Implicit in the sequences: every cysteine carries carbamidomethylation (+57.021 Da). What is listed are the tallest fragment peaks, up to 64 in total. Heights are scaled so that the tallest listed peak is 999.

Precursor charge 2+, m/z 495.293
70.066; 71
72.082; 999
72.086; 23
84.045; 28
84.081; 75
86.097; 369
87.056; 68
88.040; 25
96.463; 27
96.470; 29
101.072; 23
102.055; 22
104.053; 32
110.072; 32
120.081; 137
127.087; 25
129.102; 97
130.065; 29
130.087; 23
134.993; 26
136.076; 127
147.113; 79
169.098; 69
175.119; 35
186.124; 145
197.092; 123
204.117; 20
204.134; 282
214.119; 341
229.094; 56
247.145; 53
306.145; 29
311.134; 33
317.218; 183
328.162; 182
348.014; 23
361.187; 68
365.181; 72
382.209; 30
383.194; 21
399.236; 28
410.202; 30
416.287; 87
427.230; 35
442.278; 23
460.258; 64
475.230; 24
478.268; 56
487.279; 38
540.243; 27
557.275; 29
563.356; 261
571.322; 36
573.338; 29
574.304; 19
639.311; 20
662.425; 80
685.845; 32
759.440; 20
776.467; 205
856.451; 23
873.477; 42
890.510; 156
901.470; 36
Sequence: VNNVFVIGK (prob. 99%)
Chemical formula: C46H76N12O12
Theoretical neutral mass: 988.5706 Da
Share of listed intensity explained: 79%
Bond coverage: 8 of 8
Order not fixed by the main ion series: none
Fragment ions:
- 147.113: y1
- 204.134: y2
- 317.218: y3
- 416.287: y4
- 563.356: y5
- 662.425: y6
- 776.467: y7
- 890.510: y8
- 214.119: b2
- 328.162: b3
- 427.230: b4
- 574.304: b5
- 129.102: y1-H2O
- 130.087: y1-NH3
- 759.440: y7-NH3
- 873.477: y8-NH3
- 197.092: b2-NH3
- 311.134: b3-NH3
- 410.202: b4-NH3
- 557.275: b5-NH3
- 186.124: a2
- 399.236: a4
- 229.094: int NN
- 247.145: int VF
- 361.187: int NVF
- 460.258: int NVFV
- 475.230: int NNVF
- 72.082: imm(V)
- 84.081: imm(K-NH3)
- 86.097: imm(L/I)
- 87.056: imm(N)
- 120.081: imm(F)

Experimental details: Species in the dataset: Caenorhabditis briggsae and Pristionchus pacificus. Recorded for this sample: material: whole animals (gravid adults); genotype: wild type; treatment: IgG control (rabbit IgG); time: adult; extract: immunoprecipitation. Proteolysis: trypsin. Mass spectrometer: Q Exactive Plus. Fragmentation method: HCD.